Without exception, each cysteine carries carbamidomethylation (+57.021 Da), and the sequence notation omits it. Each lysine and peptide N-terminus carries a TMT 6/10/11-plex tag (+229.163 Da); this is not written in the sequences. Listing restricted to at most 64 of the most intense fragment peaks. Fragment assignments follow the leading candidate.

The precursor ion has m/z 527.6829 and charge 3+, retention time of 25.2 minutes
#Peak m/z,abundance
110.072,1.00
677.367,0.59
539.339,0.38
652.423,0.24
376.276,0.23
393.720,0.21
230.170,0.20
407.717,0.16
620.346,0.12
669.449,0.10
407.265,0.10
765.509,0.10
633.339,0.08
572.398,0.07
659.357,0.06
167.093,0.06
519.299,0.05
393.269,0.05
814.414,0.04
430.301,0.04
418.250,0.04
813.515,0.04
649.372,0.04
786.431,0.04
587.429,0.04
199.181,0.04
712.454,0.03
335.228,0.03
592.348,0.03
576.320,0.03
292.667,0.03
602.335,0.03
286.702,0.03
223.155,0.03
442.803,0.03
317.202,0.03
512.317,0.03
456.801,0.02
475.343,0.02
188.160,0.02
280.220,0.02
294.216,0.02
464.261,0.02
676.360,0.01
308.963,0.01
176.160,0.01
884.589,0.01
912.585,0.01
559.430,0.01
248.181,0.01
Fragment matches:
| m/z | ion |
|---|---|
| 376.276 | y1 +K |
| 475.343 | y2 +V |
| 572.398 | y3 +P |
| 286.702 | y3(2+) |
| 669.449 | y4 +P |
| 335.228 | y4(2+) |
| 587.429 | b1 +K |
| 294.216 | b1(2+) |
| 813.515 | b3 +PE |
| 407.265 | b3(2+) |
| 912.585 | b4 +V |
| 456.801 | b4(2+) |
| 652.423 | y4-NH3 |
| 559.430 | a1 |
| 230.170 | tag ion |
Sequence: KPEVPPVK - almost certain
Modified residues: only the fixed ones
Calculated monoisotopic mass: 1580.0270 Da
Cleavages seen: 6 of 7
Protein match: Isoform 12 of Titin (TTN, Q8WZ42-12)
Protein's organism: Homo sapiens
Order not fixed by the main ion series: P2-E3
Probably mixed in: STTTGHLIYK (3+), giving b2 418.250, b3 519.299, y2 539.339, b4 620.346, b5 677.367, y4 765.509

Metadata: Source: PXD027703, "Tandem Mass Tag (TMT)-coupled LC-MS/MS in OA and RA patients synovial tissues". The sample is from Homo sapiens. Enzyme used for proteolysis: trypsin. Measured on Q Exactive (HCD).